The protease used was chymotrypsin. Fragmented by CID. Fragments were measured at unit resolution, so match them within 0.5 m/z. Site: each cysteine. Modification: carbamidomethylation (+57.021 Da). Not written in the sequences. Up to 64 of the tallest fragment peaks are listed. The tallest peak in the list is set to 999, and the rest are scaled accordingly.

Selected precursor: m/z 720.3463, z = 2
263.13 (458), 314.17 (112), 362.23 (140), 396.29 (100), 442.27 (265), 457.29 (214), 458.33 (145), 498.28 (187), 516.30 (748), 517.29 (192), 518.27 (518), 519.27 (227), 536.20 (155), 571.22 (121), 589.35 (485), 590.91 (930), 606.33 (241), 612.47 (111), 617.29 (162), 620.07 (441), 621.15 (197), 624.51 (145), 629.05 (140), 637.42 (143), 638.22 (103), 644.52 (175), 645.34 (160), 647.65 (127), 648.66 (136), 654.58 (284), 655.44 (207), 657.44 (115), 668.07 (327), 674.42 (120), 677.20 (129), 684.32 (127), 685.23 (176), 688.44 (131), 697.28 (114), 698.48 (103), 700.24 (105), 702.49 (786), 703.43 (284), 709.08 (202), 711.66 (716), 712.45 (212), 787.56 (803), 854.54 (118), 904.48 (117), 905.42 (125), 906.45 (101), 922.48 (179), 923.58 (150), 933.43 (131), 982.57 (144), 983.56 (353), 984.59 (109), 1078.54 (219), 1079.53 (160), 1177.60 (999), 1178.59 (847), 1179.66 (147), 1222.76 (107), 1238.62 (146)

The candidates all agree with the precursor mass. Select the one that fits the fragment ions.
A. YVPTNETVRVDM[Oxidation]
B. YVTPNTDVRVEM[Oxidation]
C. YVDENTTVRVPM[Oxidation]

C fits best.

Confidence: very high
Marked peaks:
1177.60: y10+
1178.59: y10+ iso1
711.66: precursor-H2O++
518.27: y4+
589.35: y10++ or b10++
263.13: y2+ or b2+
519.27: y4+ iso1
1078.54: b9+
922.48: b8+
617.29: y5+
1079.53: b9+ iso1
362.23: y3+
933.43: y8+
905.42: b8-NH3+
904.48: b8-H2O+